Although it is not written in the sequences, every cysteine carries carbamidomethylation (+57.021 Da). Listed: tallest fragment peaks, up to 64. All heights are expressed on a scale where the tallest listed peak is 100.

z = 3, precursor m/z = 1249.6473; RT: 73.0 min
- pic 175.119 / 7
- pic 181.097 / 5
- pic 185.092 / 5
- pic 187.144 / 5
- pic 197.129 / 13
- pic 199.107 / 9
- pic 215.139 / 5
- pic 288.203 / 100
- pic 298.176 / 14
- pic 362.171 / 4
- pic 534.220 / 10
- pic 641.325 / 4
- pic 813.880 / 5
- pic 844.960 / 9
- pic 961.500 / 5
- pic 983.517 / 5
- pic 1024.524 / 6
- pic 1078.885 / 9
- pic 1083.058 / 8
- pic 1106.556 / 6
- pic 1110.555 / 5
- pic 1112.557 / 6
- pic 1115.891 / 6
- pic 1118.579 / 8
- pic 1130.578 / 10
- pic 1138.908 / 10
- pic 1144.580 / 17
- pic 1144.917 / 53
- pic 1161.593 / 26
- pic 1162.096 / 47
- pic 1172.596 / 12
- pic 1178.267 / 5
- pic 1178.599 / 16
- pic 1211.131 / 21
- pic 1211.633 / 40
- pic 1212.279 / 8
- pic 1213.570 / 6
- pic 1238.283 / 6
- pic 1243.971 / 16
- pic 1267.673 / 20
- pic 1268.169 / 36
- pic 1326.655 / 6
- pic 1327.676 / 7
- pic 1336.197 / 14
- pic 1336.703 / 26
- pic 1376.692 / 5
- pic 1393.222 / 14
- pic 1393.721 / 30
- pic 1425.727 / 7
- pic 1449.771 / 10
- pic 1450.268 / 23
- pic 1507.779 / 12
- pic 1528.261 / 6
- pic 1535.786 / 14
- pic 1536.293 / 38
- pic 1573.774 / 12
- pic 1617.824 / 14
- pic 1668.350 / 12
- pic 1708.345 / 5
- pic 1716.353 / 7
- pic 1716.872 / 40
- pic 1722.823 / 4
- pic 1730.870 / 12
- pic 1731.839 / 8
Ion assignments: 175.119 y1, 187.144 a2, 197.129 b2-H2O, 215.139 b2, 288.203 y2, 298.176 b3-H2O, 362.171 int(PTY), 534.220 int(PTYGD), 844.960 y15 2+, 983.517 y9, 1130.578 y10, 1144.580 y32 3+, 1144.917 y32 3+ M+1, 1161.593 y22 2+, 1162.096 y22 2+ M+1, 1178.267 y33 3+, 1178.599 y33 3+ M+1, 1211.131 y23 2+, 1211.633 y23 2+ M+1, 1213.570 b11, 1243.971 p-NH3 3+, 1267.673 y24 2+, 1268.169 y24 2+ M+1, 1326.655 b12, 1327.676 y25-NH3 2+, 1336.197 y25 2+, 1336.703 y25 2+ M+1, 1393.222 y26 2+, 1393.721 y26 2+ M+1, 1425.727 b13, 1449.771 y27 2+, 1450.268 y27 2+ M+1, 1535.786 y29 2+, 1536.293 y29 2+ M+1, 1716.353 y32 2+
Interpretation: LTTPTYGDLNHLVSATMSGVTTSLRFPGQLNADLR, strong
Modified residues: none
Protein: Tubulin beta-6 chain (TUBB6, Q9BUF5)
Protein's organism: Homo sapiens
Order taken from the database: L1-T2, P4-Y6, G7-D8, S14-V20, T21-R25, P27-D33

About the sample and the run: Biological source: Homo sapiens. Sample conditions: clinical group: histologically normal; time: fetal; material: testis; extract: basic reversed-phase peptide fractionation; method: basic reversed-phase fractionation, LTQ Orbitrap Elite; fraction: 03. The proteins underwent trypsin digestion. The peptide ions were fragmented by HCD.